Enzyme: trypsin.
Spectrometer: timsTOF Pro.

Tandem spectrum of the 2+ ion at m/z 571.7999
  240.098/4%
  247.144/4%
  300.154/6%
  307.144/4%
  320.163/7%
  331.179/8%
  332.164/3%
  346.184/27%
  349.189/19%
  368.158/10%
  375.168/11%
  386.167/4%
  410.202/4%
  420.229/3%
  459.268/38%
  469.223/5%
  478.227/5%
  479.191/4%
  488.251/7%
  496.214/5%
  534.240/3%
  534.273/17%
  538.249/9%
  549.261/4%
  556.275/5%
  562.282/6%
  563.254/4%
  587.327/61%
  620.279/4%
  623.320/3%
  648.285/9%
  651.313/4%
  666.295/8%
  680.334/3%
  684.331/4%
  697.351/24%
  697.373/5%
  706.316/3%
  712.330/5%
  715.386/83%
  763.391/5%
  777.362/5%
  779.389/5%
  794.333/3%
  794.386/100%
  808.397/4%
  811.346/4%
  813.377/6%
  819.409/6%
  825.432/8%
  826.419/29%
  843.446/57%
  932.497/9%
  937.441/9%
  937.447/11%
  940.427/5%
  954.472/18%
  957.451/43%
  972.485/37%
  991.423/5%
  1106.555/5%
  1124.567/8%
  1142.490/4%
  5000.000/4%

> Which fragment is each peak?
b3 at 300.154 | y3 at 346.184 | int. EQQ-18 at 368.158 | int. EQQ at 386.167 | b4-18 at 410.202 | y4 at 459.268 | b5 at 556.275 | y5 at 587.327 | b6 at 684.331 | y6 at 715.386 | y7-17 at 826.419 | y7 at 843.446 | y8-18 at 954.472 | y8 at 972.485

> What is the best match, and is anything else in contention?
{"GLEQQQLGNR": "secure"}

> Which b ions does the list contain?
b3, b5 and b6.

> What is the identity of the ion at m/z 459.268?
The peak at m/z 459.268 is the ion y4, which here means the last 4 residues (LGNR), charge 1+.

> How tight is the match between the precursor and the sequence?
The error is +1.1 ppm, given a calculated m/z of 571.7993.